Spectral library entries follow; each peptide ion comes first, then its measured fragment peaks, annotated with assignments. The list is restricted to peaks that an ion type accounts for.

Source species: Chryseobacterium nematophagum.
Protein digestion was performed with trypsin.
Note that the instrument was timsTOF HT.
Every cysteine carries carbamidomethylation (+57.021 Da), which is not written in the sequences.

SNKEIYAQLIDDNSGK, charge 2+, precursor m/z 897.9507
[459.2256 2] <b4>
[520.2350 3] <y5>
[572.3035 5] <b5>
[635.2695 2] <y6>
[735.3683 1] <b6>
[748.3352 1] <y7>
[806.4034 2] <b7>
[861.4322 2] <y8>
[934.4683 1] <b8>
[989.4877 3] <y9>
[1047.5592 1] <b9>
[1060.5363 2] <y10>
[1160.6316 2] <b10>
[1223.5978 1] <y11>
[1336.6746 2] <y12>
[1593.8160 4] <y14>
[1794.8944 100] <prec>
Conf.: 99%